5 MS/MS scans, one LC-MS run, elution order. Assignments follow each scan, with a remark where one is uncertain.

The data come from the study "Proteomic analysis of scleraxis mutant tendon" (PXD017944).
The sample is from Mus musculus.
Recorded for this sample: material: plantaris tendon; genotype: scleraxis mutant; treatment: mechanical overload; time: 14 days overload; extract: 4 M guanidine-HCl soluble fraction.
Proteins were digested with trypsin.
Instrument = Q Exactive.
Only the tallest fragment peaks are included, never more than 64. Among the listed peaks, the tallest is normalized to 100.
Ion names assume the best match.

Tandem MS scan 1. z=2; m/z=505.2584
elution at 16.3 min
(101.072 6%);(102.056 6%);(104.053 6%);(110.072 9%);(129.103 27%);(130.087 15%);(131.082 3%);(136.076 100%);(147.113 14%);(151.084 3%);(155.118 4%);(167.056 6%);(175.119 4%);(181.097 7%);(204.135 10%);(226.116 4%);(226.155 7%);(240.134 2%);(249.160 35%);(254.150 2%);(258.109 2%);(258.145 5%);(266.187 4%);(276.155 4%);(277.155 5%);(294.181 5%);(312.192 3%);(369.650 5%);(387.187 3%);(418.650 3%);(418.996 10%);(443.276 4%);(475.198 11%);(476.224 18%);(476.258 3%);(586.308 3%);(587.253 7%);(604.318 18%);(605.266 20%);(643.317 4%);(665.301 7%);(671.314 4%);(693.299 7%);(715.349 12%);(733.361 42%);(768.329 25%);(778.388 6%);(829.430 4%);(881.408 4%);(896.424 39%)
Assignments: no ion series assigned
Peptide: unidentified
Precursor neutral mass: 1008.502 Da

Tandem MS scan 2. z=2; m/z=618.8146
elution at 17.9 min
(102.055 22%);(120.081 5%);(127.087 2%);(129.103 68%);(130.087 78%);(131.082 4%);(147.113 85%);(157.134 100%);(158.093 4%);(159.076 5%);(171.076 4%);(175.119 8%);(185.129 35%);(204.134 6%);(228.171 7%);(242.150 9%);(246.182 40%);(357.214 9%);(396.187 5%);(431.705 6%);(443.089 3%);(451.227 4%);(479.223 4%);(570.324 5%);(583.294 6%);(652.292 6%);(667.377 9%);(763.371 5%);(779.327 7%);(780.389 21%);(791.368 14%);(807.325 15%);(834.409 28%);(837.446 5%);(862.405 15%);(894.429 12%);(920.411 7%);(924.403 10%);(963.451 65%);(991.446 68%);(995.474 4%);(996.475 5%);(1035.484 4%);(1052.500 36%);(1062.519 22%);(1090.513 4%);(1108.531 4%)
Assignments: no ion series assigned
Peptide: unidentified
Precursor neutral mass: 1235.615 Da

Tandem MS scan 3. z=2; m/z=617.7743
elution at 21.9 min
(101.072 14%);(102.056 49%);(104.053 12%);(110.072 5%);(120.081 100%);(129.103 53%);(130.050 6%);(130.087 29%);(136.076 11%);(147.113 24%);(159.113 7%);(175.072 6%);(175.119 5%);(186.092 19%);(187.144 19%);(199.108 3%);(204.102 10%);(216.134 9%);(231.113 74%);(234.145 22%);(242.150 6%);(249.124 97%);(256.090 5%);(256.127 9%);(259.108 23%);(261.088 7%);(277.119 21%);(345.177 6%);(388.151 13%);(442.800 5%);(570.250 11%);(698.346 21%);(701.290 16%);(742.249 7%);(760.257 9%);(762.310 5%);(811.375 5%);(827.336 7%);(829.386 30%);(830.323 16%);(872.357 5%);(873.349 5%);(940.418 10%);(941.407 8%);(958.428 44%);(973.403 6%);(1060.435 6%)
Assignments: no ion series assigned
Peptide: unassigned
Precursor neutral mass: 1233.534 Da

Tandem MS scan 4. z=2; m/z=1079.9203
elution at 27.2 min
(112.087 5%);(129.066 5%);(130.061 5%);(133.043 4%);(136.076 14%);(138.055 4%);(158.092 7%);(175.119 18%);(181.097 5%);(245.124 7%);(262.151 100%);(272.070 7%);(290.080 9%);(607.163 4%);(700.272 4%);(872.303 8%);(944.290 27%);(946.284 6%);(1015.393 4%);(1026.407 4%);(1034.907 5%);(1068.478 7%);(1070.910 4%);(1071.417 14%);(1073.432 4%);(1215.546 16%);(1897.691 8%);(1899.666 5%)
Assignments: y1 +R at 175.119, y2 +S at 262.151, y5 +YC(cam)D at 700.272, y9 at 1068.478, y10 +F at 1215.546, y16^2+ at 1015.393, b2 +EC(cam) at 290.080, b7 at 944.290, b15 at 1897.691, y1-17 at 158.092, y2-17 at 245.124, b2-18 at 272.070, precursor-18^2+ at 1070.910, imm(R-17) at 112.087, imm(C(cam)) at 133.043, imm(Y) at 136.076
Peptide: EC(cam)YC(cam)PPDFPSALYC(cam)DSR + a sodium ion in place of a proton (+21.982 Da) (site open), probability 40%
Precursor neutral mass: 2157.826 Da

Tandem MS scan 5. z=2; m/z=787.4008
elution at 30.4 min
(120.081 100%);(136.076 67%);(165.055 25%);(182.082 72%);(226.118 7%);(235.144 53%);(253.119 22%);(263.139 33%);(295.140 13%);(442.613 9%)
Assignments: y1 +Y at 182.082, y2 +A at 253.119, b2 +YV at 263.139, a2 at 235.144, internal PAG at 226.118, imm(F) at 120.081, imm(Y) at 136.076
Peptide: YVITATNPAGSFVAY, probability 60%
Precursor neutral mass: 1572.787 Da